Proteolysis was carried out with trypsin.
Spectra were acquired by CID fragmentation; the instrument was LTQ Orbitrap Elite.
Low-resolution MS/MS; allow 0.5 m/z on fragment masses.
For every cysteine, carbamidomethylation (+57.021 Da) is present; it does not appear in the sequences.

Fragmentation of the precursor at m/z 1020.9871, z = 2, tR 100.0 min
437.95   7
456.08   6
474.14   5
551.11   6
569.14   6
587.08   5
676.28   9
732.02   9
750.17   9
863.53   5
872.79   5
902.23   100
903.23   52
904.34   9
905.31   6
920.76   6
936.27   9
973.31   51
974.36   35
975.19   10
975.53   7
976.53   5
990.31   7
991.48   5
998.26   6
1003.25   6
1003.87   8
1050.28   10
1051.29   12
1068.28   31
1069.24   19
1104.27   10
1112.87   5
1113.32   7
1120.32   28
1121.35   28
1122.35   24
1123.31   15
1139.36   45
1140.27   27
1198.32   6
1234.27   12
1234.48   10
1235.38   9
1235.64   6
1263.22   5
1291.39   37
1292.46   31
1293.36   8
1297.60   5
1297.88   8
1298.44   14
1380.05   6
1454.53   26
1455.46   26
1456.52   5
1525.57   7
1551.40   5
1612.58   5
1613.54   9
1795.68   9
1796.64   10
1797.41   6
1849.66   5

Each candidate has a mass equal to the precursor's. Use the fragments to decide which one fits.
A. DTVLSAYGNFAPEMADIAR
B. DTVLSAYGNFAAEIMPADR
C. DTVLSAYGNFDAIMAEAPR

Option A. Matched b and y ions by option: 16 for A, 13 for B and 11 for C.

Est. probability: 0.99
Peak assignments: 902.23 y8 | 903.23 y8 13C | 973.31 y9 | 1139.36 b11 | 1291.39 y12 | 974.36 y9 13C | 1068.28 b10 | 1292.46 y12 13C | 1121.35 b11-H2O | 1120.32 y10 | 1140.27 b11 13C | 1455.46 y13 13C | 1454.53 y13 | 1069.24 b10 13C | 1051.29 b10-NH3 | 1234.27 y11 | 1050.28 b10-H2O | 1796.64 b17 13C | 1795.68 b17 | 750.17 b7 | 676.28 y6 | 1525.57 y14 | 569.14 b6-H2O | 456.08 y4-H2O | 587.08 b6 | 1612.58 y15 | 863.53 y16²⁺ | 474.14 y4 | 1849.66 b18-NH3